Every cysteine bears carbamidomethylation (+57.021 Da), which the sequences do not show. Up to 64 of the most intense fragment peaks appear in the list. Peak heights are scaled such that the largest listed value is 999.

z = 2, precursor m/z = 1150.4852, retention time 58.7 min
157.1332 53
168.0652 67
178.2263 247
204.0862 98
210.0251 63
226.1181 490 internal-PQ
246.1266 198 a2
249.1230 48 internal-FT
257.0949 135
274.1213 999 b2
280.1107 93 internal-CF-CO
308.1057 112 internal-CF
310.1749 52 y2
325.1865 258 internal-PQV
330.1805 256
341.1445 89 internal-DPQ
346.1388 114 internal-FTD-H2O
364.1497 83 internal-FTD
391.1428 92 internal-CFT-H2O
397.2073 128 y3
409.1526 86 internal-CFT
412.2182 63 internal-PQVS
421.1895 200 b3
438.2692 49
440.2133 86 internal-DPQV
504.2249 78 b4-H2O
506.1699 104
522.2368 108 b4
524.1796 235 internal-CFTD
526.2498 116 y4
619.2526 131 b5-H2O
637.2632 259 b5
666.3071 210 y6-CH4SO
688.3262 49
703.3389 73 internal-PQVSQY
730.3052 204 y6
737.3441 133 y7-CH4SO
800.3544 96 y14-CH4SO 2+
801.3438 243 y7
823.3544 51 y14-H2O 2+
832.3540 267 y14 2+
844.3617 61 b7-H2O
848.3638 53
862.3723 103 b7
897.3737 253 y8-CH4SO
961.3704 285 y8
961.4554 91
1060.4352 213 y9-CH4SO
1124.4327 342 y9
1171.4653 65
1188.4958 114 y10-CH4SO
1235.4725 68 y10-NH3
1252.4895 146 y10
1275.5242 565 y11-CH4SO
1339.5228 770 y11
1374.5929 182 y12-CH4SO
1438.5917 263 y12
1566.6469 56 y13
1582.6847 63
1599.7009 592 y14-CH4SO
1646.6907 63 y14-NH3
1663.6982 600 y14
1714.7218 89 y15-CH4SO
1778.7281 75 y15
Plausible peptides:
1. LCFTDPQVSQYCAGM(ox)ESYK | confident
Modified residues: oxidation on M15; Molecular formula: C98H146N24O34S3; Calculated monoisotopic mass: 2298.9595 Da; Error: -1.6 ppm; Cleavages seen: 15 of 18; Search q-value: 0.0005; Neutral mass: 2298.956 Da; Residues the ladder does not order: L1-C2, G14-M15, Y18-K19

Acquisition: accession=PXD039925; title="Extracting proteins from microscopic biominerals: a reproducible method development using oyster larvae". Derived from Magallana hongkongensis. Conditions of this sample: material: larval shell; time: larva. Proteins were cut into peptides with trypsin. The mass spectrometer used was Orbitrap Fusion Lumos, with HCD as the fragmentation method.